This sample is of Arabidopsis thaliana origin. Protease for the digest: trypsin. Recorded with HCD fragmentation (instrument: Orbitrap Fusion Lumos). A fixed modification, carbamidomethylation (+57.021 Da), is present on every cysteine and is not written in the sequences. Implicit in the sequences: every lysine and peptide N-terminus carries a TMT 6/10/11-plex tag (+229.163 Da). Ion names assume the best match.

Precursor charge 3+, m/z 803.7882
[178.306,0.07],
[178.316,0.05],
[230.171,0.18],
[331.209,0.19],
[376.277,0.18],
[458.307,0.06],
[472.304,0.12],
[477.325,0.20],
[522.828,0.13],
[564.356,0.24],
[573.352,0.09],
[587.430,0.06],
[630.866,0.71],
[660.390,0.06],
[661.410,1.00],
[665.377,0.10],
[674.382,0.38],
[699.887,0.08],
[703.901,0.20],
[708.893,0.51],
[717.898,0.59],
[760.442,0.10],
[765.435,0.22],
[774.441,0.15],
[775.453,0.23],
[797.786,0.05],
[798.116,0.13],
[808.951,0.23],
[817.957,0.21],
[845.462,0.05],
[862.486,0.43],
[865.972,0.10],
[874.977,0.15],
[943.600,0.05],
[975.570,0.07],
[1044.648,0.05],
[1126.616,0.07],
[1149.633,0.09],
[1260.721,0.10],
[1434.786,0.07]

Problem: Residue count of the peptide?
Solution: Its length is 16 residues.

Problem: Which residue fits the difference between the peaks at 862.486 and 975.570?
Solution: Difference 113.084, in line with leucine or isoleucine (L/I) (residue mass 113.084).

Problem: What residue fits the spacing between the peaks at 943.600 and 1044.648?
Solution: For a gap of 101.048, the match is threonine (T), with residue mass 101.048.

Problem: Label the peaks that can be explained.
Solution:
m/z 230.171: tag ion
m/z 331.209: y4²⁺
m/z 376.277: y1
m/z 472.304: b4²⁺
m/z 477.325: y2
m/z 522.828: b5²⁺
m/z 564.356: y3
m/z 573.352: b6²⁺
m/z 587.430: b1
m/z 630.866: b7²⁺
m/z 661.410: y4
m/z 665.377: b8-H2O²⁺
m/z 674.382: b8²⁺
m/z 708.893: b9-H2O²⁺
m/z 717.898: b9²⁺
m/z 765.435: b10-H2O²⁺
m/z 774.441: b10²⁺
m/z 775.453: y5
m/z 797.786: prec-H2O³⁺
m/z 798.116: prec-NH3³⁺
m/z 808.951: b11-H2O²⁺
m/z 817.957: b11²⁺
m/z 845.462: y6-NH3
m/z 862.486: y6
m/z 865.972: b12-H2O²⁺
m/z 874.977: b12²⁺
m/z 943.600: b4
m/z 975.570: y7
m/z 1044.648: b5
m/z 1149.633: y9
m/z 1260.721: b7
m/z 1434.786: b9

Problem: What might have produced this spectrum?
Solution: {"KLNETTDSSISNPSTK": "99%"}

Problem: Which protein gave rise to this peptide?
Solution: MDIS1-interacting receptor like kinase 2 (MIK2, Q8VZG8), residues 803 to 818; the same sequence is also encoded elsewhere (other genes: 4).

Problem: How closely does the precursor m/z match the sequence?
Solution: The calculated m/z comes out at 803.7862, for an error of +2.5 ppm.